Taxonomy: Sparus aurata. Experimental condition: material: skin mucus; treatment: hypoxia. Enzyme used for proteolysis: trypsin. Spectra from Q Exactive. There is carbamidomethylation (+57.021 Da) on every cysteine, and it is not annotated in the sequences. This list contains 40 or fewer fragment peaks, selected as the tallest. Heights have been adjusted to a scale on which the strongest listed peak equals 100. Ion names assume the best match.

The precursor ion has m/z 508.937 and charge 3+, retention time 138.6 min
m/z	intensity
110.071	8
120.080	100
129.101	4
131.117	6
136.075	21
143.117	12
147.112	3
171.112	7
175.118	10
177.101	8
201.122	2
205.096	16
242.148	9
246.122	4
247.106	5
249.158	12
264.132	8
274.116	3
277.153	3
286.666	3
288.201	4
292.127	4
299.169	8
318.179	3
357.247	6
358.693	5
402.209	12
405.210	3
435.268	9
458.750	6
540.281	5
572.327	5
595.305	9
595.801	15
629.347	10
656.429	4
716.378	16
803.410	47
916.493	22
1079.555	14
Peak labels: 175.118 [y1]; 288.201 [y2]; 435.268 [y3]; 572.327 [y4]; 286.666 [y4(2+)]; 629.347 [y5]; 716.378 [y6]; 358.693 [y6(2+)]; 803.410 [y7]; 402.209 [y7(2+)]; 916.493 [y8]; 458.750 [y8(2+)]; 1079.555 [y9]; 540.281 [y9(2+)]; 205.096 [b2]; 318.179 [b3]; 595.305 [y10-H2O(2+)]; 595.801 [y10-NH3(2+)]; 177.101 [a2]; 143.117 [int. GL-CO]; 171.112 [int. GL]; 201.122 [int. LS]; 242.148 [int. LQ]; 249.158 [int. YL-CO]; 264.132 [int. QY-CO]; 277.153 [int. YL]; 292.127 [int. QY]; 299.169 [int. GLQ]; 405.210 [int. LQY]; 110.071 [imm H]; 120.080 [imm F]; 136.075 [imm Y]
Matches:
1. FGLQYLSSGHFLR 0.99
Protein: GTP:AMP phosphotransferase AK3, mitochondrial (AK4, A0A671VDT3)
Protein positions: 28-40
Measured neutral mass: 1523.789 Da
Order not shown by the fragments: F1-G2